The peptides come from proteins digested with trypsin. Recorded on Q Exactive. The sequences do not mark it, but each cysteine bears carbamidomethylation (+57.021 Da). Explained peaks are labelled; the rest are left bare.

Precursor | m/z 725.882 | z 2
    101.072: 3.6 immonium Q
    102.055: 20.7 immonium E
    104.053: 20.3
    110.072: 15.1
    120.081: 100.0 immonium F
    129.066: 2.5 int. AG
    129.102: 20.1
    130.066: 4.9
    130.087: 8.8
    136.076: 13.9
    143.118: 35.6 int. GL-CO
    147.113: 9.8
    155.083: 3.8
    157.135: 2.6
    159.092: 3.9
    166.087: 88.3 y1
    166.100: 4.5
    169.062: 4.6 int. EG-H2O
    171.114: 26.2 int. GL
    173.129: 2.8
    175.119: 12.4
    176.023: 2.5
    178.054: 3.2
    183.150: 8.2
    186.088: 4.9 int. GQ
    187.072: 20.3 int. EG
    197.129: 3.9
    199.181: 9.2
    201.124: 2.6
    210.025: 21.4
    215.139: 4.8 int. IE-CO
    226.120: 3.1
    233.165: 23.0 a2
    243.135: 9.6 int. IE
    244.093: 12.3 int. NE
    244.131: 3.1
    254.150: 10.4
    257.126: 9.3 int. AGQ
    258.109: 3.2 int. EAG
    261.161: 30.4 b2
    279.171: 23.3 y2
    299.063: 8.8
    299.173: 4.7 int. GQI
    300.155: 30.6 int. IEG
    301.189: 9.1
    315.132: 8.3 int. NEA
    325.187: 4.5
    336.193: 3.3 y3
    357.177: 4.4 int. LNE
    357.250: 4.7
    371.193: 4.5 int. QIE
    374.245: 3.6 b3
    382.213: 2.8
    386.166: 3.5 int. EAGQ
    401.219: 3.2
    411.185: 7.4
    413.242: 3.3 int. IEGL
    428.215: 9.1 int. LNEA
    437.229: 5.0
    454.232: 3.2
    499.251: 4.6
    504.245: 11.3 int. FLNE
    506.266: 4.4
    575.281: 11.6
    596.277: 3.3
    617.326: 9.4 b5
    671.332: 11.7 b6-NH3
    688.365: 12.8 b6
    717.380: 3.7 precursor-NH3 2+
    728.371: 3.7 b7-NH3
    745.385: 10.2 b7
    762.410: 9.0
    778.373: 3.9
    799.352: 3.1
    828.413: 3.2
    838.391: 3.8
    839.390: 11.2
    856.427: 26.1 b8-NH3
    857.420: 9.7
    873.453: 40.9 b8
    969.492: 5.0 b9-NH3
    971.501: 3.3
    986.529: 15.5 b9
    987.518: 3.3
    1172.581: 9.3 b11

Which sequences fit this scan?
IFLNEAGQIEGLF
Confidence in the match: confident, 99%

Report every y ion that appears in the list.
y1, y2 and y3.